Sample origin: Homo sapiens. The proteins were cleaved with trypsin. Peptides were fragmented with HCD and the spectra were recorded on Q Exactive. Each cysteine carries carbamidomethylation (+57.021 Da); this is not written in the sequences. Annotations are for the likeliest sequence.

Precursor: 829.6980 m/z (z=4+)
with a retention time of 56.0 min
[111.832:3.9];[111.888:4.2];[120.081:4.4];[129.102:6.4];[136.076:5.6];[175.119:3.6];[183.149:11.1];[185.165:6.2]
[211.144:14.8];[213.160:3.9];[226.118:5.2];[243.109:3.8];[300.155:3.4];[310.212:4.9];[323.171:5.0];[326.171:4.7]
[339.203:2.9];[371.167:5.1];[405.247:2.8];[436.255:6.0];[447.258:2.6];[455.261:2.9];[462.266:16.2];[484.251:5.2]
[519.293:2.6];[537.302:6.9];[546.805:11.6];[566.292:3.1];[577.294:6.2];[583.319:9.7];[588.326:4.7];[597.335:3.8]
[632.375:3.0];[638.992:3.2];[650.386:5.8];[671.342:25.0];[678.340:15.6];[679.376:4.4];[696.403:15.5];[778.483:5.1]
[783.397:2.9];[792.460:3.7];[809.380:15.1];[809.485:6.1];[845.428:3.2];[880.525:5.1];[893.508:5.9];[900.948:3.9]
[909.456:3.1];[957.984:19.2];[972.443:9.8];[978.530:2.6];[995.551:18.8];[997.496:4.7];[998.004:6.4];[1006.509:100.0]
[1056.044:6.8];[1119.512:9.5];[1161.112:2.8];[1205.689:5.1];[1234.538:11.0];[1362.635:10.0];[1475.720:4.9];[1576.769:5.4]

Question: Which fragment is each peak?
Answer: y17++ 1006.509, y17+++ 671.342, y16++ 957.984, b9 995.551, y4 462.266, y6 678.340, b6 696.403, y7 809.380, internal PL 211.144, internal PL-CO 183.149, y10 1234.538, y11 1362.635, y8 972.443, b5 583.319, y9 1119.512, internal PPQLT 537.302, y18++ 1056.044, y17-NH3++ 998.004, a2 185.165, y5 577.294, b7 809.485, internal PPQL 436.255, internal PPQLTI 650.386, Imm-Y 136.076, y13 1576.769, internal PQ 226.118, internal NQQL 484.251, internal NQQ 371.167, b11 1205.689, b8 880.525, internal PPQ 323.171, internal PLV 310.212, y12 1475.720, y17-H2O++ 997.496, internal DPL 326.171, b6-NH3 679.376, Imm-F 120.081, y15-NH3++ 900.948, b2 213.160, internal NQ 243.109, b7-NH3 792.460, y1 175.119, internal LAD 300.155, y14++ 845.428, y16+++ 638.992, b5-NH3 566.292, y15++ 909.456, internal PLVPPQ 632.375, internal PQL 339.203, b4 455.261, y20++ 1161.112, b9-NH3 978.530

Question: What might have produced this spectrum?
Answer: LVNQQLLADPLVPPQLTIKDFYMTDSISR - 99%